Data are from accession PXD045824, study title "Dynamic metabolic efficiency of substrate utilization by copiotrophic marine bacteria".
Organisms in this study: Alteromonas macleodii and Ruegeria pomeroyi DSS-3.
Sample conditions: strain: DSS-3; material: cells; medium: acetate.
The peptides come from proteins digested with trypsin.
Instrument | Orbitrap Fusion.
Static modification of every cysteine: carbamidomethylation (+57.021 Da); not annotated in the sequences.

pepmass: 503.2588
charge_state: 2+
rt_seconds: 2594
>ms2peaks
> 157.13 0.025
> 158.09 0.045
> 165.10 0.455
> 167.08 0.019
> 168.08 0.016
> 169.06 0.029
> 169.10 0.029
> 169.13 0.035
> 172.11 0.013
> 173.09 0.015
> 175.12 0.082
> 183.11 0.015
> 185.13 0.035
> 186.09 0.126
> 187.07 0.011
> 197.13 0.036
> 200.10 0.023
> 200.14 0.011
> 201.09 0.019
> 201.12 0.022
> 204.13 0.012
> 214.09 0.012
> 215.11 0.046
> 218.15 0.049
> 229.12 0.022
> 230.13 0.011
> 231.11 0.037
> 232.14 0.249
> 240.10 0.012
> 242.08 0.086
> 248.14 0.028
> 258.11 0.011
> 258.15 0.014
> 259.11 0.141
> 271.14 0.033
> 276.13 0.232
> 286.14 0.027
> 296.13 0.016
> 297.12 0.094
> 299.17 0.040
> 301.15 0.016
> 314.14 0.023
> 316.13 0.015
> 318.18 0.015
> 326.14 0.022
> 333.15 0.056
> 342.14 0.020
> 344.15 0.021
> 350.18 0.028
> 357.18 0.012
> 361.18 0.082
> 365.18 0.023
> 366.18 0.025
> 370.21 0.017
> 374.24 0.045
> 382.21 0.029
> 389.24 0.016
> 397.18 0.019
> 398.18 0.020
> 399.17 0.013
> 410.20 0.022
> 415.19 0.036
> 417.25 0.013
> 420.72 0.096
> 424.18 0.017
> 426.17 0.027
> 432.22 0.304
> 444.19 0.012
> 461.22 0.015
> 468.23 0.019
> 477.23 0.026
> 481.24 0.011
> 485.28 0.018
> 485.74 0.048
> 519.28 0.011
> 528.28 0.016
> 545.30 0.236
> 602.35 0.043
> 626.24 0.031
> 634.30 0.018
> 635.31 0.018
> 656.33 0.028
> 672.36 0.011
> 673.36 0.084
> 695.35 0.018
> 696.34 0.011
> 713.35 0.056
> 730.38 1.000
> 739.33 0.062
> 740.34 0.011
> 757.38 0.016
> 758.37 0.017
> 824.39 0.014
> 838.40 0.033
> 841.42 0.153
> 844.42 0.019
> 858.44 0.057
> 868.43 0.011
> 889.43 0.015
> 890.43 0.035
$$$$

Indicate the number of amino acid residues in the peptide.
Its length is 9 residues.

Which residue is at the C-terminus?
It is arginine (R).

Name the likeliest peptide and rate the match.
FQGQIAEGR - 0.99

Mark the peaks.
157.13 (internal IA-CO), 158.09 (y1-NH3), 169.06 (internal EG-H2O), 173.09 (internal AE-CO), 175.12 (y1), 185.13 (internal IA), 186.09 (internal QG), 187.07 (internal EG), 201.09 (internal AE), 215.11 (y2-NH3), 232.14 (y2), 240.10 (internal AEG-H2O), 248.14 (a2), 258.11 (internal AEG), 259.11 (b2-NH3), 276.13 (b2), 299.17 (internal GQI), 316.13 (b3-NH3), 333.15 (b3), 344.15 (y3-NH3), 361.18 (y3), 370.21 (internal GQIA), 415.19 (y4-NH3), 420.72 (y8-H2O^2+), 432.22 (y4), 444.19 (b4-NH3), 461.22 (b4), 545.30 (y5), 656.33 (y6-NH3), 673.36 (y6), 713.35 (y7-NH3), 730.38 (y7), 841.42 (y8-NH3), 858.44 (y8)

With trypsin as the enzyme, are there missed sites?
Zero.